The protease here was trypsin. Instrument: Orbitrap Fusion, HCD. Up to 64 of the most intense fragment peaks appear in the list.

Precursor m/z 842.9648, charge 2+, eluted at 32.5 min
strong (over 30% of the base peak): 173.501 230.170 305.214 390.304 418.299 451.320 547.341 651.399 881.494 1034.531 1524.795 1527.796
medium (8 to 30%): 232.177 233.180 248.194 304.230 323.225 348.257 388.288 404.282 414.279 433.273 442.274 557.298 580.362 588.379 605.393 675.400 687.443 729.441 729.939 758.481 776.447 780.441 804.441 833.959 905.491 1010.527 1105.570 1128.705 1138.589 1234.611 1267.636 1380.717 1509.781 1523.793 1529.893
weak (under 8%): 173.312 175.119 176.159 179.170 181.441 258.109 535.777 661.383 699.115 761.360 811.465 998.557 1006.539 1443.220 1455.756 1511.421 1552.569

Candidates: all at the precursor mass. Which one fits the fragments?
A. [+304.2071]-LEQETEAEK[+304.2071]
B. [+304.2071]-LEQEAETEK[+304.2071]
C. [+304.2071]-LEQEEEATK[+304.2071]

[+304.2071]-LEQETEAEK[+304.2071], option A. Matched b and y ion counts: 16 for A, 12 for B and 10 for C.

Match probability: 99%
Annotation:
| m/z | ion |
|---|---|
| 258.109 | int(EQ) |
| 305.214 | intact tag |
| 390.304 | a1 |
| 418.299 | b1 |
| 451.320 | y1 |
| 547.341 | b2 |
| 580.362 | y2 |
| 651.399 | y3 |
| 675.400 | b3 |
| 776.447 | a4 |
| 780.441 | y4 |
| 804.441 | b4 |
| 833.959 | p-18(2+) |
| 881.494 | y5 |
| 905.491 | b5 |
| 1006.539 | a6 |
| 1010.527 | y6 |
| 1034.531 | b6 |
| 1105.570 | b7 |
| 1138.589 | y7 |
| 1234.611 | b8 |
| 1267.636 | y8 |